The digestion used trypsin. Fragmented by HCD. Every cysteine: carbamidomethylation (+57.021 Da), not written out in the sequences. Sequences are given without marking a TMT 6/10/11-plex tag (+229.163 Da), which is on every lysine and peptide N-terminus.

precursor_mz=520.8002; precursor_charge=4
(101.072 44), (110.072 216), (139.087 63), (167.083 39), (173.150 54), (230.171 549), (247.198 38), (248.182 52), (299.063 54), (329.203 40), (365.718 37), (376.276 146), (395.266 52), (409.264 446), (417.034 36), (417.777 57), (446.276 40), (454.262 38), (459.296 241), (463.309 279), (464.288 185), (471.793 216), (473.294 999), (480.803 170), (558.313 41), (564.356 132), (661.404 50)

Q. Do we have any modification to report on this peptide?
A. Reportable modification: yes; phosphorylation on S8.

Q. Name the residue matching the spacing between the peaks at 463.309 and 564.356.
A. Delta = 101.047; match: threonine (T) (residue mass 101.048).

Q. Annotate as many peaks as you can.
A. 376.276 = y1; 463.309 = y2; 564.356 = y3; 661.404 = y4; 409.264 = b3²⁺; 473.294 = b4²⁺; 365.718 = y5-H3PO4²⁺; 464.288 = b4-H2O²⁺; 101.072 = immonium Q; 230.171 = whole tag

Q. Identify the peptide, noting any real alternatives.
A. TEKQPPIS[+79.9663]PTSK (prob. 0.99)

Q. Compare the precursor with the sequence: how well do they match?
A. Against the calculated m/z of 520.7969, the error is +6.3 ppm.

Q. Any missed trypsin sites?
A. Missed cleavage count: 1; located after K3.

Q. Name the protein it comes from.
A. Ankyrin-2 (Ank2, Q8C8R3), residues 1929 to 1940.